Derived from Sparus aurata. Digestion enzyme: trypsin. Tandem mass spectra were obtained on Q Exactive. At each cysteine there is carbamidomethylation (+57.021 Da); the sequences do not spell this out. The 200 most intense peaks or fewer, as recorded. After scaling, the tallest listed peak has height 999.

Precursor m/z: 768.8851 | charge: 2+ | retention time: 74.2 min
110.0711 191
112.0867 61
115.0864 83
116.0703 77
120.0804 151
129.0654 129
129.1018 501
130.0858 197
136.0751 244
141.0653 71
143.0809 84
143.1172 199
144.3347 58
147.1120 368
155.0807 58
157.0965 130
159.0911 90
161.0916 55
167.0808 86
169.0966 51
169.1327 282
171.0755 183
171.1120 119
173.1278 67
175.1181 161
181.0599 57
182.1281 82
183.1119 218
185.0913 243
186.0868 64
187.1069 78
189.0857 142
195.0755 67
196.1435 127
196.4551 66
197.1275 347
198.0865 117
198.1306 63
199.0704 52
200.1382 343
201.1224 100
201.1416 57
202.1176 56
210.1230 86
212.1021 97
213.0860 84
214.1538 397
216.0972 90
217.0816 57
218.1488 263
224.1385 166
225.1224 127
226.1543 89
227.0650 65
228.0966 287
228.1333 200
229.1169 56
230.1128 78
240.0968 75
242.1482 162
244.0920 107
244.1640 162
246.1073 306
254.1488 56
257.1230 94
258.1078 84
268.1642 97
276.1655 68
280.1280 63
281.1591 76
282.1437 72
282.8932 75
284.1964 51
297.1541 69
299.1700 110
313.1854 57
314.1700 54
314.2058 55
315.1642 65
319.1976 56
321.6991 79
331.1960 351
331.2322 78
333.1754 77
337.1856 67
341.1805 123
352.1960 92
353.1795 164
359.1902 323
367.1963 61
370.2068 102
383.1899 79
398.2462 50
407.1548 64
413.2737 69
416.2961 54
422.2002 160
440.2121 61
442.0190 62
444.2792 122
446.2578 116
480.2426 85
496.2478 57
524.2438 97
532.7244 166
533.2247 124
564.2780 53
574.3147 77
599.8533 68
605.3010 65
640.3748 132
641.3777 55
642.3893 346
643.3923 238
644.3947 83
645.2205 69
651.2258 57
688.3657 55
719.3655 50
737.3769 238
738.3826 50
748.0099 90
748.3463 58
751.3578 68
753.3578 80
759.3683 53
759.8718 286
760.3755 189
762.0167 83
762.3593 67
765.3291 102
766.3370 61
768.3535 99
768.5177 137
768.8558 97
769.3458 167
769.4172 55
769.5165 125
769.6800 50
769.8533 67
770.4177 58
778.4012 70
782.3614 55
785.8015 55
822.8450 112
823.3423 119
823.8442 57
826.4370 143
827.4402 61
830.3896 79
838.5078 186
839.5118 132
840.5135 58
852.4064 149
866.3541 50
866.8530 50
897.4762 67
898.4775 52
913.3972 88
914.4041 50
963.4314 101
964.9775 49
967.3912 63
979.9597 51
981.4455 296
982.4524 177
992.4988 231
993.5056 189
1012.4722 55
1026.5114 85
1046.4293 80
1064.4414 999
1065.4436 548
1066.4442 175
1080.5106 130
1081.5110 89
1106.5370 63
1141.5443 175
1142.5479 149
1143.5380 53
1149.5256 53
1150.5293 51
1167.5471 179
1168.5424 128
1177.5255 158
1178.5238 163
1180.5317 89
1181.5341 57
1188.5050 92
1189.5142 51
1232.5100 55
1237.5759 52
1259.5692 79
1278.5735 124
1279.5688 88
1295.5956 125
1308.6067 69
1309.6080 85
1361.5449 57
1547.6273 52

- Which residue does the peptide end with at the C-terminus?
  That is lysine (K).

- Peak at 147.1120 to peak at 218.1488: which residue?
  The distance between the peaks is 71.0368, which fits the residue mass of alanine (A), 71.0371.

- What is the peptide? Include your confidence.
  QLQSVEDYQDLAK
Estimated confidence: 90%
Not ruled out: none in contention

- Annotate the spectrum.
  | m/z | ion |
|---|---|
| 147.11 | y1 |
| 218.15 | y2 |
| 331.23 | y3 |
| 446.26 | y4 |
| 574.31 | y5 |
| 737.38 | y6 |
| 852.41 | y7 |
| 981.45 | y8 |
| 1080.51 | y9 |
| 1167.55 | y10 |
| 1295.60 | y11 |
| 242.15 | b2 |
| 370.21 | b3 |
| 963.43 | b8 |
| 129.10 | y1-H2O |
| 130.09 | y1-NH3 |
| 200.14 | y2-H2O |
| 201.12 | y2-NH3 |
| 314.21 | y3-NH3 |
| 719.37 | y6-H2O |
| 1149.53 | y10-H2O |
| 1278.57 | y11-NH3 |
| 224.14 | b2-H2O |
| 225.12 | b2-NH3 |
| 352.20 | b3-H2O |
| 353.18 | b3-NH3 |
| 440.21 | b4-NH3 |
| 782.36 | b7-H2O |
| 1188.51 | b10-H2O |
| 214.15 | a2 |
| 759.87 | precursor-H2O²⁺ |
| 297.15 | internal QSV-H2O |
| 315.16 | internal QSV |
| 407.15 | internal DYQ |
| 136.08 | immonium Y |
| 201.14 | y2-H2O M+1 |
| 738.38 | y6 M+1 |
| 760.38 | precursor-H2O²⁺ M+1 |
| 982.45 | y8 M+1 |
| 1081.51 | y9 M+1 |
| 1150.53 | y10-H2O M+1 |
| 1168.54 | y10 M+1 |
| 1189.51 | b10-H2O M+1 |
| 1279.57 | y11-NH3 M+1 |
Likely interfering peptide: STGILPSDCSQGWK (2+), giving b2 189.09, b3 246.11, b4 359.19, y5 605.30, y6 765.33, y8 967.39, y9 1064.44, y10 1177.53